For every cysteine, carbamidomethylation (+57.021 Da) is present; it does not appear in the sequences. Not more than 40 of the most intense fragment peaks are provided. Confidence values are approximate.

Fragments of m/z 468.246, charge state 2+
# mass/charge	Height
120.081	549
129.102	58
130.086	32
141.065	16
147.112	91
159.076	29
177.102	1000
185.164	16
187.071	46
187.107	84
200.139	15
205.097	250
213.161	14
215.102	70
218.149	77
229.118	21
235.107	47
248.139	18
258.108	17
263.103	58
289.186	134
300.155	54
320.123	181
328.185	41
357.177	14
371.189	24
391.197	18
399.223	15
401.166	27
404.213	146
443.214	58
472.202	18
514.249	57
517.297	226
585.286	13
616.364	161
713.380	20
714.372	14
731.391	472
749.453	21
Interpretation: GFDVIDAAK, 0.99
Elemental formula: C42H66N10O14 | Calculated monoisotopic mass: 934.4760 Da | Intensity explained: 95% | Measured neutral mass: 934.477 Da
What each peak is:
147.112	y1
218.149	y2
289.186	y3
404.213	y4
517.297	y5
616.364	y6
731.391	y7
205.097	b2
320.123	b3
129.102	y1-H2O
130.086	y1-NH3
200.139	y2-H2O
713.380	y7-H2O
714.372	y7-NH3
177.102	a2
159.076	internal-DA-CO
185.164	internal-VI-CO
187.071	internal-DA
187.107	internal-DV-CO
213.161	internal-VI
215.102	internal-DV
229.118	internal-ID
235.107	internal-FD-CO
258.108	internal-DAA
263.103	internal-FD
300.155	internal-IDA
328.185	internal-DVI
371.189	internal-IDAA
399.223	internal-VIDA
443.214	internal-DVID
120.081	imm F

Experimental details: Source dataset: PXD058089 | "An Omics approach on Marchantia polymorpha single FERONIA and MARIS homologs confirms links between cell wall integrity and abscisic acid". The origin of the sample is Marchantia polymorpha. Sample details: run type: fraction series; material: thallus with rhizoids; pooled conditions: Tak-1, Tak-2, Mpfer-1, Mpmri-1; extract: strong cation exchange fractionation; fraction: SCX fraction 5. Proteins were cut into peptides with trypsin. Which instrument and fragmentation? Q Exactive Plus and HCD.